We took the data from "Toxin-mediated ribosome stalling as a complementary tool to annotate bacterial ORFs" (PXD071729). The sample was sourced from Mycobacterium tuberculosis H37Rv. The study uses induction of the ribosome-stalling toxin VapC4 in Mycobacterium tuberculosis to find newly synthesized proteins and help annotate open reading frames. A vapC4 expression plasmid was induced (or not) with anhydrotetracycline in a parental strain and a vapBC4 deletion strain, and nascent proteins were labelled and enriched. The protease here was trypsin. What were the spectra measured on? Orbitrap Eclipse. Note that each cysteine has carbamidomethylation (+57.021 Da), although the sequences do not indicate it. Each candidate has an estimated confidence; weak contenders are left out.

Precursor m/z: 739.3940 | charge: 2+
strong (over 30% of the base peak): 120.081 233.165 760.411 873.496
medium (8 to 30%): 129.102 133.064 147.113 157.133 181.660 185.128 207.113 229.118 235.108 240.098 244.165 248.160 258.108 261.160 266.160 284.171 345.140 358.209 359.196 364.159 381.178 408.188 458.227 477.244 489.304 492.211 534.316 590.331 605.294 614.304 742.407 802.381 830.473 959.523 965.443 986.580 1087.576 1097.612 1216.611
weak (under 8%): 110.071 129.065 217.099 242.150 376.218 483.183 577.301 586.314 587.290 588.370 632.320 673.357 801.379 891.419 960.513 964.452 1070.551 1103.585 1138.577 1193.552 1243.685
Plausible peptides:
* FSEQLLPEHLHK [0.99]
Mods: none
Elemental formula: C68H104N18O19
Precursor mass error: +0.6 ppm
Explained intensity: 50%
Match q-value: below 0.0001
Protein match: Adenosine kinase (adoK, P9WID5)
Position in protein: 21-32
Organism: Mycobacterium tuberculosis
Ion assignments: 147.11 -> y1; 284.17 -> y2; 534.32 -> y4; 760.41 -> y6; 873.50 -> y7; 986.58 -> y8; 1243.69 -> y10; 235.11 -> b2; 492.21 -> b4; 605.29 -> b5; 129.10 -> y1-H2O; 266.16 -> y2-H2O; 742.41 -> y6-H2O; 1097.61 -> y9-NH3; 217.10 -> b2-H2O; 587.29 -> b5-H2O; 207.11 -> a2; 577.30 -> a5; 345.14 -> int(SEQ); 458.23 -> int(SEQL); 477.24 -> int(LPEH); 614.30 -> int(PEHLH); 110.07 -> imm(H); 120.08 -> imm(F)
Apparently also in the isolation window: FLEQQNQVLQTK, 2+, precursor 738.40. Ions: 248.16 -> y2; 261.16 -> b2; 376.22 -> y3; 489.30 -> y4; 588.37 -> y5; 830.47 -> y7